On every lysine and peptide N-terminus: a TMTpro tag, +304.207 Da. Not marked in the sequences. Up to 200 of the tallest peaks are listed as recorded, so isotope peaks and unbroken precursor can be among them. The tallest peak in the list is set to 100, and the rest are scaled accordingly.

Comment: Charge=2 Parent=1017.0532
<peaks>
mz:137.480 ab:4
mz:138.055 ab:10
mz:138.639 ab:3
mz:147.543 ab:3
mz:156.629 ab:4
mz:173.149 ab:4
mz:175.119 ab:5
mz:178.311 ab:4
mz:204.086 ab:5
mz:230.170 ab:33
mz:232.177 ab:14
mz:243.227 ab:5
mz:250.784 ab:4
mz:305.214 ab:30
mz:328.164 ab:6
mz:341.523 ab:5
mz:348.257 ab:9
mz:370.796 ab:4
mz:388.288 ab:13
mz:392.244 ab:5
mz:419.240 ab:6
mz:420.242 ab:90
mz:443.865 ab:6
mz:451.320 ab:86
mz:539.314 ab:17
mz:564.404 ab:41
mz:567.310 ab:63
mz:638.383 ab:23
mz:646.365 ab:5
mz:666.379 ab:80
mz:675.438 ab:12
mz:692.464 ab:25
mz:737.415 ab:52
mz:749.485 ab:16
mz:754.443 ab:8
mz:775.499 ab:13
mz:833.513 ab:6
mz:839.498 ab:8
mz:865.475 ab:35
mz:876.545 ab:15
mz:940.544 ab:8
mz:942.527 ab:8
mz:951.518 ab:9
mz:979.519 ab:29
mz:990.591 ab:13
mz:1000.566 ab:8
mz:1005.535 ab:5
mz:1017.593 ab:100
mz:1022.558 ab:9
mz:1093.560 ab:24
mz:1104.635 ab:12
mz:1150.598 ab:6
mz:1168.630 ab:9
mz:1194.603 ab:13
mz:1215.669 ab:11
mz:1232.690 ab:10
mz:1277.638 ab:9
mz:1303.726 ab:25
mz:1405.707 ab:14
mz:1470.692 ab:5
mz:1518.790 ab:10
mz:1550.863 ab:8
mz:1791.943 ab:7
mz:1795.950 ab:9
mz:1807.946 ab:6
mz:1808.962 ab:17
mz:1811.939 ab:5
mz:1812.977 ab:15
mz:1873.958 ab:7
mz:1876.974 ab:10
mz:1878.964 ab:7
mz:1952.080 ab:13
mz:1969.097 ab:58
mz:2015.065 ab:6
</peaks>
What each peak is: 305.21 = whole tag; 392.24 = a1; 420.24 = b1; 451.32 = y1; 539.31 = a2; 564.40 = y2; 567.31 = b2; 638.38 = a3; 666.38 = b3; 675.44 = y3-NH3; 692.46 = y3; 737.42 = b4; 775.50 = y4-CH4SO; 839.50 = y4; 865.48 = b5; 876.55 = y5-CH4SO; 940.54 = y5; 951.52 = a6; 979.52 = b6; 990.59 = y6-CH4SO; 1093.56 = b7; 1104.64 = y7-CH4SO; 1168.63 = y7; 1194.60 = b8; 1232.69 = y8-CH4SO; 1277.64 = b9-CH4SO; 1303.73 = y9-CH4SO; 1405.71 = b10-CH4SO; 1518.79 = b11-CH4SO
Hits:
- DFVAQNNTM(+15.99)QIK	0.99
PTMs: oxidation on M9; Monoisotopic mass: 2032.0909 Da; Backbone bonds with an ion: 11 of 11; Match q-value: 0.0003; From protein: Protein VAC14 homolog (Vac14, Q80WQ2); Residues: 39-50

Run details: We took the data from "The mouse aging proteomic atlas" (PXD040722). The biological material was derived from Mus musculus. The sample: strain: C57BL/6J; genotype: wild type; mixed in run: ages 6, 15, 24 and 30 months. The proteins had been digested by trypsin. Spectra were acquired on Orbitrap Fusion Lumos.